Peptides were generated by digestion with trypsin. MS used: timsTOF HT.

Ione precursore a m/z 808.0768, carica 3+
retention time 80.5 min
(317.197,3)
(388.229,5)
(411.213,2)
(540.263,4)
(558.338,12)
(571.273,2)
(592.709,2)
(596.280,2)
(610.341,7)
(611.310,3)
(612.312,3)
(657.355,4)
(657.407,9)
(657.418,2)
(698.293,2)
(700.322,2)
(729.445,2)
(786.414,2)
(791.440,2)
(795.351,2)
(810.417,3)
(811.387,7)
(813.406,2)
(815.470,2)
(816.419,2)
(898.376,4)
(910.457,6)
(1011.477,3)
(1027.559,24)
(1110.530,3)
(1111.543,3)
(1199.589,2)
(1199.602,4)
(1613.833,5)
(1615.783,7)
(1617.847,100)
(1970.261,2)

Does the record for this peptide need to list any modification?
No, none.

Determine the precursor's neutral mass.
Result 2421.209 Da; calc: (m/z − 1.00728) × 3.

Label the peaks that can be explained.
317.20: y3 +AAR | 388.23: y4 +A | 558.34: y6 +GL | 657.41: y7 +V | 815.47: y9 +SA | 1027.56: y11 +PD | 1199.60: y13 +GD | 791.44: y17++ | 540.26: b5 | 611.31: b6 +A | 898.38: b9 +DDG | 1011.48: b10 +L | 1110.53: b11 +V

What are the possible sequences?
AEPLEADDGLVLGDPDSAVGLAAAR - 99%

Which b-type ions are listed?
b5, b6, b9, b10 and b11.

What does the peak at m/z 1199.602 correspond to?
m/z 1199.602 is assigned as y13, that is, the last 13 residues (GDPDSAVGLAAAR), charge 1+.